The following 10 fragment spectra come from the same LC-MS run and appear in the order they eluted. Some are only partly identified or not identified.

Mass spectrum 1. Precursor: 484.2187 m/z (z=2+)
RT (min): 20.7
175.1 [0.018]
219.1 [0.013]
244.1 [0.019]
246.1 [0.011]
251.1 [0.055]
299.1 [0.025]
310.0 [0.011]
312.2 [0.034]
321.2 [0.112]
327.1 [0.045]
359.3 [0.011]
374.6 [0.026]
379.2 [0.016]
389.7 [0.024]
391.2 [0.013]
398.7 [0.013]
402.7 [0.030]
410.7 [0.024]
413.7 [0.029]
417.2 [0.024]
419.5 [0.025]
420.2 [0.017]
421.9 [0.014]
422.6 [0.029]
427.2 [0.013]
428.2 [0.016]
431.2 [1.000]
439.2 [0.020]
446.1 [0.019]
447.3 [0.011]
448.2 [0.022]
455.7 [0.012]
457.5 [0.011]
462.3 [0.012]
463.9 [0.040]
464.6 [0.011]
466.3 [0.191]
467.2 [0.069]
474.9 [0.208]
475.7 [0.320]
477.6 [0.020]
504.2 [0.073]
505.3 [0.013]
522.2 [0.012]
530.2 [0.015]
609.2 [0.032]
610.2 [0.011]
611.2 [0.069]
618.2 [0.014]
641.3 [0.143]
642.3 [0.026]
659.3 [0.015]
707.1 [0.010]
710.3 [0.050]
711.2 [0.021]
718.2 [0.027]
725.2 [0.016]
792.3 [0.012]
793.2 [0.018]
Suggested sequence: YM(diox)HSLER
Posterior probability: 0.90
Order taken from the database: L5-R7
Explained peaks: 417.2 y3, 504.2 y4, 641.3 y5, 321.2 y5(2+), 402.7 y6(2+), 327.1 b2, 299.1 a2, 475.7 prec-H2O(2+), 505.3 y4+i, 642.3 y5+i

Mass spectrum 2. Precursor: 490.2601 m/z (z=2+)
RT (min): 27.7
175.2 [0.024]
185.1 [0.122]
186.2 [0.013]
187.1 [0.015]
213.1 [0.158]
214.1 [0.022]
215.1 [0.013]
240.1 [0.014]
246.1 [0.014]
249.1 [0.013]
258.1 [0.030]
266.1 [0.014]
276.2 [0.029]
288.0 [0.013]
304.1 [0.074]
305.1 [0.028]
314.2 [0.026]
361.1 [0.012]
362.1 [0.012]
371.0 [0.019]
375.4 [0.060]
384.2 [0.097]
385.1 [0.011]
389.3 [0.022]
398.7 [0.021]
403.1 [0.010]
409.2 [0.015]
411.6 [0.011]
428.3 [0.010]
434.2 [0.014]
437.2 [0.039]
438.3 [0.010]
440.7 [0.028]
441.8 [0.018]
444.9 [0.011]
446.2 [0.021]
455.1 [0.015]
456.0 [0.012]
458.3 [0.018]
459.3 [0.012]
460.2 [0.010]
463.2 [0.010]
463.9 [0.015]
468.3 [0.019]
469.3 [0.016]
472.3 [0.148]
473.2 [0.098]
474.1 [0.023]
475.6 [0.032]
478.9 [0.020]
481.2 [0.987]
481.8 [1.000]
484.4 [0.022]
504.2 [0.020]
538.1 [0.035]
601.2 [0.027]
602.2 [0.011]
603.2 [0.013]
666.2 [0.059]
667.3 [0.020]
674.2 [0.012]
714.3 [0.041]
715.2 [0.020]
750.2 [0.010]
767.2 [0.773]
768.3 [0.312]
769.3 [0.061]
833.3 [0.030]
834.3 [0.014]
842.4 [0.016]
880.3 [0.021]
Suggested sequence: VLTQEM(diox)VK
Posterior probability: 0.90
Order taken from the database: E5-V7
Explained peaks: 538.1 y4, 666.2 y5, 767.2 y6, 384.2 y6(2+), 880.3 y7, 440.7 y7(2+), 213.1 b2, 314.2 b3, 833.3 b7, 185.1 a2, 481.2 prec-H2O(2+), 667.3 y5+i, 768.3 y6+i, 834.3 b7+i

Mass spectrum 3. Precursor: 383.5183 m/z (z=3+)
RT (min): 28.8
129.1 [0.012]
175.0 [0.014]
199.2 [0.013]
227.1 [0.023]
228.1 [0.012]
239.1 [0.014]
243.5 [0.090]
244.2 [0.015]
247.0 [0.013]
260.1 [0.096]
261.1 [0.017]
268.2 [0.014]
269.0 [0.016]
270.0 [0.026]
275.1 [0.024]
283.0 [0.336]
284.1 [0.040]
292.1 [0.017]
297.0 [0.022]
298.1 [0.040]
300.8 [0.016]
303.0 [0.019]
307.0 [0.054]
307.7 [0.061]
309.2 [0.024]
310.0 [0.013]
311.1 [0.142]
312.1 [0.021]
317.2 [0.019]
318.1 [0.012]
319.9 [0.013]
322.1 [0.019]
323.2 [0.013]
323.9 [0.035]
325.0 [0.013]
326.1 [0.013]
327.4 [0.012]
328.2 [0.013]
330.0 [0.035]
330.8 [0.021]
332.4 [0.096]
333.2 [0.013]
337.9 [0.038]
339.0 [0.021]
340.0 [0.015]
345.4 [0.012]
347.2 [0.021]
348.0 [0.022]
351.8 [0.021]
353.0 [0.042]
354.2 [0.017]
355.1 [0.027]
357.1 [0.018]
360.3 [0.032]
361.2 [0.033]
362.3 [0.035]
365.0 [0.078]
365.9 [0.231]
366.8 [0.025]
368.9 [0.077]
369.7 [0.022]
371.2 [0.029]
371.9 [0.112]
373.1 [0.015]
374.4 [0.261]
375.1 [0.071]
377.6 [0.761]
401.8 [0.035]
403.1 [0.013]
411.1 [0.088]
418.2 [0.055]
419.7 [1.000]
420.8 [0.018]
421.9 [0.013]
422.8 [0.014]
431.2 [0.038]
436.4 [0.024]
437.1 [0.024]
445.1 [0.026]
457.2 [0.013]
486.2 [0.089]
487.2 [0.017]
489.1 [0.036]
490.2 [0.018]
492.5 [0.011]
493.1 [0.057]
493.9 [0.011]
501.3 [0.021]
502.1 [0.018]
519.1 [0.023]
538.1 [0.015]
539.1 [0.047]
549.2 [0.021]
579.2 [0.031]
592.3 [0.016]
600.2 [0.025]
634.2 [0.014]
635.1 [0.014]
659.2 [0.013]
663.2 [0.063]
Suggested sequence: M(diox)FTHNPELK
Posterior probability: 0.90
Order taken from the database: M1-F2, T3-H4, P6-E7, L8-K9
Explained peaks: 260.1 y2, 486.2 y4, 243.5 y4(2+), 600.2 y5, 419.7 y7(2+), 311.1 b2, 549.2 b4, 663.2 b5, 332.4 b5(2+), 371.9 b6-H2O(2+), 283.0 a2, 411.1 y7-NH3(2+) or y7-H2O(2+), 377.6 prec-H2O(3+), 487.2 y4+i

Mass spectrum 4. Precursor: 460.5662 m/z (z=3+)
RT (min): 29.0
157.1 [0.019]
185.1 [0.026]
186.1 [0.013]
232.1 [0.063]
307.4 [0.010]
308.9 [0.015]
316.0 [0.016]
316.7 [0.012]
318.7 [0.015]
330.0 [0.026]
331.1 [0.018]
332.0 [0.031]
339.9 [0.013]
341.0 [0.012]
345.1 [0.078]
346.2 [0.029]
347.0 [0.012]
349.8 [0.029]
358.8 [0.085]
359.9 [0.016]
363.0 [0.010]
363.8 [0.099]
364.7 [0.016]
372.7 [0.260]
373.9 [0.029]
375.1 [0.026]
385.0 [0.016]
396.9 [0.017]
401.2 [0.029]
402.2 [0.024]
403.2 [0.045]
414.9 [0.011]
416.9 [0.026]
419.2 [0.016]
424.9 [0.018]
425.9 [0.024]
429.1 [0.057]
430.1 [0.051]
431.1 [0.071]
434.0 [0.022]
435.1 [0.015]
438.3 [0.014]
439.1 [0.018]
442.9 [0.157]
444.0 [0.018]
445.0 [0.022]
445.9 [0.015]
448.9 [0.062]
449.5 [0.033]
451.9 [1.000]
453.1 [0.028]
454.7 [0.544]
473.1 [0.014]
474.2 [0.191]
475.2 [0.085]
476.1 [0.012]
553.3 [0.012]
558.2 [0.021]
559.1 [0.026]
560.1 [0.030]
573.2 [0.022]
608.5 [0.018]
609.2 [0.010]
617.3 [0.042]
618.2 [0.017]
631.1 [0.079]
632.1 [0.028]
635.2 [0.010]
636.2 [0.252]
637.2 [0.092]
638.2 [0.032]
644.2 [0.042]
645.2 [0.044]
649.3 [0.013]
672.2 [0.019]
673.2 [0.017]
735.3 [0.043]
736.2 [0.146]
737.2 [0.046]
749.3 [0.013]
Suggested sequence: KDDGNTIM(diox)VVQK
Posterior probability: 0.90
Order taken from the database: K1-T6, M8-K12
Explained peaks: 636.2 y5, 375.1 y6(2+), 631.1 b6, 372.7 b7(2+), 363.8 b7-H2O(2+), 474.2 y8-NH3(2+) or y8-H2O(2+), 632.1 b6+i, 637.2 y5+i

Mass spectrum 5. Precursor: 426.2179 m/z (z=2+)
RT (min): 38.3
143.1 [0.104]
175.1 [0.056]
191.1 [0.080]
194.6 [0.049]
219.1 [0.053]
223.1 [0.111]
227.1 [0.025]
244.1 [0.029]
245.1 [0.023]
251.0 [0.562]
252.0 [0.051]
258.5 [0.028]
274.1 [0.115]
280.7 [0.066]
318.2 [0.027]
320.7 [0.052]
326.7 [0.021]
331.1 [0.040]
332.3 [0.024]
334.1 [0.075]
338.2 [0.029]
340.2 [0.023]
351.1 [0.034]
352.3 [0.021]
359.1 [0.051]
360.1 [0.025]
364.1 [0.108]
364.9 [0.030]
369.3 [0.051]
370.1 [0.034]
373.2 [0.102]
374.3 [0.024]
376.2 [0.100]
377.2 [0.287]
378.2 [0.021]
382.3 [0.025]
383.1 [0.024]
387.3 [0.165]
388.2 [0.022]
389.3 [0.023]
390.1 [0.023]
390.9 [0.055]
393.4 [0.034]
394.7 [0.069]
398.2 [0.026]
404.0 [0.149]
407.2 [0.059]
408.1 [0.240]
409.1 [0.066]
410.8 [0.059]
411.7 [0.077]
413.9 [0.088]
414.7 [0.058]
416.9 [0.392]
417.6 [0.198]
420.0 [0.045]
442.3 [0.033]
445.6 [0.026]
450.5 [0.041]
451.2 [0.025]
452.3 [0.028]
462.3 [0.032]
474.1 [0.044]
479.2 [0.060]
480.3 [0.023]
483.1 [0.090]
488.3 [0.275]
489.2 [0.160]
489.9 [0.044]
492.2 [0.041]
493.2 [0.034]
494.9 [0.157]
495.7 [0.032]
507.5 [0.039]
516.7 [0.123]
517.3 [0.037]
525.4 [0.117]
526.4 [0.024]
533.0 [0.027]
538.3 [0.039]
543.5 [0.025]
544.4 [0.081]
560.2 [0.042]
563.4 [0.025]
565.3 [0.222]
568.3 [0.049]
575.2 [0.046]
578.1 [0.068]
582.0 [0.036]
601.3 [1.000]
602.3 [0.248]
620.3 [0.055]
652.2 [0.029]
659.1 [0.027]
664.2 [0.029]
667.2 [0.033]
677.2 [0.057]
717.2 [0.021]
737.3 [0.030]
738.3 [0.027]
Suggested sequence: SM(diox)LDVVR
Posterior probability: 0.85
Alternatives: anything else, 0.15
Order taken from the database: S1-M2
Explained peaks: 175.1 y1, 274.1 y2, 373.2 y3, 488.3 y4, 601.3 y5, 251.0 b2, 364.1 b3, 479.2 b4, 677.2 b6, 560.2 b5-H2O, 223.1 a2, 416.9 prec-H2O(2+), 364.9 b3+i, 374.3 y3+i, 480.3 b4+i, 602.3 y5+i

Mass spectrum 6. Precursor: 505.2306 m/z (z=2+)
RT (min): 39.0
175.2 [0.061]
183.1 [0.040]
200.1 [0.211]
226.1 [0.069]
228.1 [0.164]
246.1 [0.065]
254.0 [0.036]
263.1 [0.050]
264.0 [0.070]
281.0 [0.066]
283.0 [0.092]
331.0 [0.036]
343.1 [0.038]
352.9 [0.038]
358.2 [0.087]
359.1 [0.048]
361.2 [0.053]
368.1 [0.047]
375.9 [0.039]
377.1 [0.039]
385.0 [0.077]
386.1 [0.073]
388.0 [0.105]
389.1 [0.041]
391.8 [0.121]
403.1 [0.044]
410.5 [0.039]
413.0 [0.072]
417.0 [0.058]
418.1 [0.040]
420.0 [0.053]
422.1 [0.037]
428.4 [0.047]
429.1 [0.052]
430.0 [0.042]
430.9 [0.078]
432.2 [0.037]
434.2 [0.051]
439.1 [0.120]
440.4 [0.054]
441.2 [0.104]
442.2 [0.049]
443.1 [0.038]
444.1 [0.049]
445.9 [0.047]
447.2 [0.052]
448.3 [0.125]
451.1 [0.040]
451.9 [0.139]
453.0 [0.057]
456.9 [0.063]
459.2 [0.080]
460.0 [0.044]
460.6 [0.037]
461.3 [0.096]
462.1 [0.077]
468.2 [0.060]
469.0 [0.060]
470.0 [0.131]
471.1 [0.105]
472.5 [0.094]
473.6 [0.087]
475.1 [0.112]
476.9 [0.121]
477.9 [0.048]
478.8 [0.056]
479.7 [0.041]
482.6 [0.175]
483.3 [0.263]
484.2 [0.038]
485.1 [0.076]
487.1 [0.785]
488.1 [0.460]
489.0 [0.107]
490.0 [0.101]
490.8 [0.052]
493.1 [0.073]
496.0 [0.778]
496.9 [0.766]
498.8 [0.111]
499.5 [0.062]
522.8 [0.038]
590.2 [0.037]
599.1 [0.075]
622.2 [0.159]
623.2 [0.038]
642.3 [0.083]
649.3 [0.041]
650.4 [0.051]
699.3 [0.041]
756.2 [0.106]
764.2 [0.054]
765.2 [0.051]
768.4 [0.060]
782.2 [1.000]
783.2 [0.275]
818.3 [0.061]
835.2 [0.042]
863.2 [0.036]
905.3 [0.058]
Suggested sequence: NIC(cam)FNN(deam)AR
Posterior probability: 0.70
Alternatives: NIC(cam)FN(deam)NAR, 0.25
The doubt is over which residue is modified.
Explained peaks (best match): 175.2 y1, 246.1 y2, 361.2 y3, 475.1 y4, 622.2 y5, 782.2 y6, 391.8 y6(2+), 448.3 y7(2+), 388.0 b3, 649.3 b5, 835.2 b7, 818.3 b7-NH3, 200.1 a2, 228.1 b2 or y2-H2O, 496.0 prec-H2O(2+), 623.2 y5+i, 783.2 y6+i

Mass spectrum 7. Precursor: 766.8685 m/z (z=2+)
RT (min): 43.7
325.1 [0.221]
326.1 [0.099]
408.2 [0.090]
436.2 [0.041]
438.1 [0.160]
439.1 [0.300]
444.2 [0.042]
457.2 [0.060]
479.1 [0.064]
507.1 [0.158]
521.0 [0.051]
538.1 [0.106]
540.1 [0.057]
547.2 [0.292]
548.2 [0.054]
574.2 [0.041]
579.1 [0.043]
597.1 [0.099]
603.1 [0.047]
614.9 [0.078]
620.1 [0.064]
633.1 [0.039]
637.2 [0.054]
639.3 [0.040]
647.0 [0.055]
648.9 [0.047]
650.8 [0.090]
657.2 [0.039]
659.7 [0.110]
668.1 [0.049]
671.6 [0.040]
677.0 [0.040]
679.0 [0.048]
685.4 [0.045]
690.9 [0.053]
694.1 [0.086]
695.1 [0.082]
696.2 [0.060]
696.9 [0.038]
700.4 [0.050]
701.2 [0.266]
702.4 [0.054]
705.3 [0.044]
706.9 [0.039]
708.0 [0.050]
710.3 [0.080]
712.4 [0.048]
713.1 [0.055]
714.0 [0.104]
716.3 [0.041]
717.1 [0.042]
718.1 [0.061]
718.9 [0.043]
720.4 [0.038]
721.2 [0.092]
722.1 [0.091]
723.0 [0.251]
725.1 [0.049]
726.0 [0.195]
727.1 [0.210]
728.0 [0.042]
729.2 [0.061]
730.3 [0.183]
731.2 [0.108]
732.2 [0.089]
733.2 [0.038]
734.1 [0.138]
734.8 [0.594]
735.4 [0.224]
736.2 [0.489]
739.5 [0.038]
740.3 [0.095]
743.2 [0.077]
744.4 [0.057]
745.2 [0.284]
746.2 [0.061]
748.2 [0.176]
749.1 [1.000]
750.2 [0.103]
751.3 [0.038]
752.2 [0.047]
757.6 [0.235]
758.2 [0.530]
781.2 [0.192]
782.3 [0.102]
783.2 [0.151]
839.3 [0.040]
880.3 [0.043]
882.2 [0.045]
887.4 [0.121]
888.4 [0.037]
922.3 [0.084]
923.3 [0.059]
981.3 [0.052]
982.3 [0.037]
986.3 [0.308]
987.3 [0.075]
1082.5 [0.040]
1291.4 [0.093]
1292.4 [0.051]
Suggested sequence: KISW(diox)M(ox)EIYTGEK
Posterior probability: 0.40
Alternatives: anything else, 0.60
Explained peaks: 597.1 y5, 710.3 y6, 839.3 y7, 986.3 y8, 1291.4 y10, 547.2 b4, 1082.5 b8-NH3, 758.2 prec-H2O(2+), 548.2 b4+i, 987.3 y8+i, 1292.4 y10+i

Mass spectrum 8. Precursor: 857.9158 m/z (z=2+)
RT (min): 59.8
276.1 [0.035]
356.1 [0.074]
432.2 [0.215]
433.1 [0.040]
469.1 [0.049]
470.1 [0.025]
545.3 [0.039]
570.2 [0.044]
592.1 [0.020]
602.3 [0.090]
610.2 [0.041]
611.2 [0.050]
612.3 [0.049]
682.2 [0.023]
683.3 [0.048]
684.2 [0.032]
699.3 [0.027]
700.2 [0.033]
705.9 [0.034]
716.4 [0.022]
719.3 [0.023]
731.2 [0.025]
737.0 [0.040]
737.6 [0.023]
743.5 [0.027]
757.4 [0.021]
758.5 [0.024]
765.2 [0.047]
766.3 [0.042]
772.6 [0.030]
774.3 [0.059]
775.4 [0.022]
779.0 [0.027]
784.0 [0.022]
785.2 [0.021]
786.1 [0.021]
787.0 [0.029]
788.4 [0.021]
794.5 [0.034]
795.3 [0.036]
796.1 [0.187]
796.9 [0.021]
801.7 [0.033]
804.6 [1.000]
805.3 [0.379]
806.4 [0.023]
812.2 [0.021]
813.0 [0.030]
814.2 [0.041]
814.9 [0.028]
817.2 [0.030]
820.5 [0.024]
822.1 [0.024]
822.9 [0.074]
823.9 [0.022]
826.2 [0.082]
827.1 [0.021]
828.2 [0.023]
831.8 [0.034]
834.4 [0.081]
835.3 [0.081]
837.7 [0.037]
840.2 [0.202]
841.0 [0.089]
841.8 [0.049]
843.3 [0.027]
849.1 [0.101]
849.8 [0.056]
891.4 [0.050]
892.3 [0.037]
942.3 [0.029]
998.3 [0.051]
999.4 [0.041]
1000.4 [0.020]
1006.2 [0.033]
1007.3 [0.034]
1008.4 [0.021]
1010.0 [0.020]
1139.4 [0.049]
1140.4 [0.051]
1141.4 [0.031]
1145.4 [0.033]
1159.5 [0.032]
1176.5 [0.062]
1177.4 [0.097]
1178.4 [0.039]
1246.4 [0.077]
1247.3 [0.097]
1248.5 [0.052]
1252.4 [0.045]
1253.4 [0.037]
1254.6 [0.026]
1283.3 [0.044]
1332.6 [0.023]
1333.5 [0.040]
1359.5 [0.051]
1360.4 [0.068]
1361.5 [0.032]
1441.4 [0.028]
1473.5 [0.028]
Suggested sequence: NQILTM(diox)GC(cam)YGIGVTR
Posterior probability: 0.40
Alternatives: anything else, 0.60
Explained peaks: 276.1 y2, 432.2 y4, 545.3 y5, 602.3 y6, 1145.4 y10, 1359.5 y12, 356.1 b3, 469.1 b4, 570.2 b5, 849.1 prec-H2O(2+), 433.1 y4+i

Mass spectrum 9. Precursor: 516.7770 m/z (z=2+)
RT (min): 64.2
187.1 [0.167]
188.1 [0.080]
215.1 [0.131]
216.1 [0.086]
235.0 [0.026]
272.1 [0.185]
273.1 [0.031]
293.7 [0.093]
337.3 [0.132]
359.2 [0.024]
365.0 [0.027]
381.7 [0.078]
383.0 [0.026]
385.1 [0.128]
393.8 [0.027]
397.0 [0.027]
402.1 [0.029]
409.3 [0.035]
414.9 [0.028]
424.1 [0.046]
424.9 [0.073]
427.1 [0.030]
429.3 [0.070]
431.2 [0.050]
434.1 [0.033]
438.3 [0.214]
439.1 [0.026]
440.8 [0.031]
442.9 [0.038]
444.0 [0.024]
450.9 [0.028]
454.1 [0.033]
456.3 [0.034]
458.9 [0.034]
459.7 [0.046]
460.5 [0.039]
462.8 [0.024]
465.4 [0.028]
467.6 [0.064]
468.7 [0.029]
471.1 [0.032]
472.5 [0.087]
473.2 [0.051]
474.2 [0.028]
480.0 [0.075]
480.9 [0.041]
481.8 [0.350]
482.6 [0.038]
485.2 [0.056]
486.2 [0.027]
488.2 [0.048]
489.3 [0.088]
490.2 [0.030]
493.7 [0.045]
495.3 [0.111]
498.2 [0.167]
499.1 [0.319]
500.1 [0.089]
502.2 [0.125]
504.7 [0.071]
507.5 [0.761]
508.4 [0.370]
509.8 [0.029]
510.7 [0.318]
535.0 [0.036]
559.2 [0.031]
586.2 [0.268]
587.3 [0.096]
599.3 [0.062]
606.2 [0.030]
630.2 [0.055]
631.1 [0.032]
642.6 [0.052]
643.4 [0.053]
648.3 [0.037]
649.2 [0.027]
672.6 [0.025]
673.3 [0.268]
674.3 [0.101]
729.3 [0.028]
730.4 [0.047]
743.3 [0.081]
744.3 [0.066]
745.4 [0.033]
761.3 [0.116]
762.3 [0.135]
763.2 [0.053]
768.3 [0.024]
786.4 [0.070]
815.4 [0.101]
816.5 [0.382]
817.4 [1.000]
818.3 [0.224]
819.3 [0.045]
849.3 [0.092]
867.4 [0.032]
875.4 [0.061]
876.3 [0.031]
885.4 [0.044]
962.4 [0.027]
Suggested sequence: NTW(diox)TLLPR
Posterior probability: 0.90
Order taken from the database: N1-T2, P7-R8
Explained peaks: 272.1 y2, 385.1 y3, 498.2 y4, 599.3 y5, 817.4 y6, 434.1 b3, 648.3 b5, 761.3 b6, 630.2 b5-H2O, 743.3 b6-H2O, 507.5 prec-H2O(2+), 818.3 y6+i

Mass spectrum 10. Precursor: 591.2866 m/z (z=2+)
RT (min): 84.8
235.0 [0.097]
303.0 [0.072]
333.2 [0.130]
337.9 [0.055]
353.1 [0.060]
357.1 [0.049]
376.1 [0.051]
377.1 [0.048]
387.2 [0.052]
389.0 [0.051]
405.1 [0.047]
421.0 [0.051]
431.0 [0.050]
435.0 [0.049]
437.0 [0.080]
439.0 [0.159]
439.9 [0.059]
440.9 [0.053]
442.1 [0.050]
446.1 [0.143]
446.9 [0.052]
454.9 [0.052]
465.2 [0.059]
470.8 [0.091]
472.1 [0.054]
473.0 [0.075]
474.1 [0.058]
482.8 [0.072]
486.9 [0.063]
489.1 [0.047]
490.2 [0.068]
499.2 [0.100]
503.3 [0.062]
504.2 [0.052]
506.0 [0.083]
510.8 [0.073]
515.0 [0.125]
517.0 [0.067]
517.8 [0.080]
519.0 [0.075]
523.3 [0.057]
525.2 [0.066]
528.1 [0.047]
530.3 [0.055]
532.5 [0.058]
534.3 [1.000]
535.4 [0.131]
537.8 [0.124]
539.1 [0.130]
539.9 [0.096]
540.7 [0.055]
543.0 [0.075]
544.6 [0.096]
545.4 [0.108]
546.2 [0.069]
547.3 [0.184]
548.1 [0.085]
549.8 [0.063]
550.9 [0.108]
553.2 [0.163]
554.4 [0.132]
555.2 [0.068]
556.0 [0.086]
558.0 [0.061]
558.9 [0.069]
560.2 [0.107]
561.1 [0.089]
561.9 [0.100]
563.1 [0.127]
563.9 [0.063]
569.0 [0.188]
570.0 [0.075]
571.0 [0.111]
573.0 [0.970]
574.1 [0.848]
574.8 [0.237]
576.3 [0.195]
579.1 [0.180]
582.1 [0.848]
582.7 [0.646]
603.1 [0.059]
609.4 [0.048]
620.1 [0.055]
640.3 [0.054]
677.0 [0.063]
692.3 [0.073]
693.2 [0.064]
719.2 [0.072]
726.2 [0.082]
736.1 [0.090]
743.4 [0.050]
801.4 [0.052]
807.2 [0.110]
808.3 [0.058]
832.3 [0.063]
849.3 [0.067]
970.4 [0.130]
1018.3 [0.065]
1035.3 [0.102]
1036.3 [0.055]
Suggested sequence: NPM(diox)DFVLWK
Posterior probability: 0.90
Order taken from the database: none
Explained peaks: 333.2 y2, 446.1 y3, 545.4 y4, 692.3 y5, 807.2 y6, 970.4 y7, 534.3 y8(2+), 736.1 b6, 849.3 b7, 1035.3 b8, 357.1 b3-H2O, 472.1 b4-H2O, 473.0 b4-NH3, 620.1 b5-NH3, 719.2 b6-NH3, 832.3 b7-NH3, 1018.3 b8-NH3, 582.1 prec-H2O(2+), 808.3 y6+i, 1036.3 b8+i

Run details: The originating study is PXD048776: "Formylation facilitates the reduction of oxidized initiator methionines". The sample analysed here came from Escherichia coli. The study asks how formylation or acetylation of initiator methionines affects their oxidation and their enzymatic reduction by methionine sulfoxide reductases. These two runs appear to be in vitro assays of a formylated MobB N-terminal substrate reduced by MsrA or by MsrB. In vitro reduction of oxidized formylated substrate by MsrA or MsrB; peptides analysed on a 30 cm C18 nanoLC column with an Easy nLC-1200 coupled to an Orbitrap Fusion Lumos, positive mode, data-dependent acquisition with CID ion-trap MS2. Experimental condition: method: C18 nanoLC, Orbitrap Fusion Lumos, positive mode, DDA CID. Digestion was done with trypsin. Fragmentation technique: CID. Expect fragment mass errors of up to 0.5 m/z.